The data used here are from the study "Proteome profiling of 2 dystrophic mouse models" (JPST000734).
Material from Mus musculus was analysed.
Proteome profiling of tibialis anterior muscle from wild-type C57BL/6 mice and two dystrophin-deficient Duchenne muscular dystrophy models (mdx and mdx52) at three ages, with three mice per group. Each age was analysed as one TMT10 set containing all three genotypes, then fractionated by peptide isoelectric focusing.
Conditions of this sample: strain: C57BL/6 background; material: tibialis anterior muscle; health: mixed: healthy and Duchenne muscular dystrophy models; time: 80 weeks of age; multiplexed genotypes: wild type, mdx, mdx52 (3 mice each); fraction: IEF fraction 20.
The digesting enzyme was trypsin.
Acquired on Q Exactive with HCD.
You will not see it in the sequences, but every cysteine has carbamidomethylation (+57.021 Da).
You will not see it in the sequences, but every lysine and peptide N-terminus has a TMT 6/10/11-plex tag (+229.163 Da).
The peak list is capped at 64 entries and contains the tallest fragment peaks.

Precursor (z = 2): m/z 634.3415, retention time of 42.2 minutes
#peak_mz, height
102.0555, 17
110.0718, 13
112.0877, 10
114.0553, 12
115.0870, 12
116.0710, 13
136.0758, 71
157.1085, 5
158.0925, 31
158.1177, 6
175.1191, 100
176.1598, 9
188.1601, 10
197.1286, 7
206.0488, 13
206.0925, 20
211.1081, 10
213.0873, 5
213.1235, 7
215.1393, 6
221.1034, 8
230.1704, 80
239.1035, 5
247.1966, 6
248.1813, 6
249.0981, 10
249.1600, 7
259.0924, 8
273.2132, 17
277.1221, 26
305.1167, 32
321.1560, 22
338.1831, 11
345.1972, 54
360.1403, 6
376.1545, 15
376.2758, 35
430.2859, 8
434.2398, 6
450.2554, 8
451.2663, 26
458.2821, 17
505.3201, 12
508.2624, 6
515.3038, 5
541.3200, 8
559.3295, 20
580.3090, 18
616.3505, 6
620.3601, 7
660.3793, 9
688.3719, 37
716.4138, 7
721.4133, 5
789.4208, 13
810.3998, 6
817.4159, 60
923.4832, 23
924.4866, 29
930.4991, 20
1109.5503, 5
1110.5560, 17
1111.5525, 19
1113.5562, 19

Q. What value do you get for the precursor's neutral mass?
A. It comes to 1266.668 Da, via (m/z − 1.00728) × 2.

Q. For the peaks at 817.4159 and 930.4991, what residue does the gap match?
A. A residue mass of 113.0841, that of leucine or isoleucine (L/I), matches the observed gap of 113.0832.

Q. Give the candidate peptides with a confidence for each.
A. DLTEELYR
Assignment confidence: 99%

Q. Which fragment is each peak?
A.
175.1191 → y1
230.1704 → whole tag
136.0758 → Y immonium
817.4159 → b5
345.1972 → b1
688.3719 → b4
158.0925 → y1-NH3
451.2663 → y3
923.4832 → y7
321.1560 → y2-NH3
930.4991 → b6
559.3295 → b3
580.3090 → y4
458.2821 → b2
102.0555 → E immonium
789.4208 → a5
338.1831 → y2
112.0877 → R-NH3 immonium
660.3793 → a4
259.0924 → internal EE
541.3200 → b3-H2O
430.2859 → a2
197.1286 → internal LT-H2O
360.1403 → internal TEE
810.3998 → y6
215.1393 → internal LT
434.2398 → y3-NH3
157.1085 → y1-H2O

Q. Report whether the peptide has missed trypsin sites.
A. Missed cleavages: none.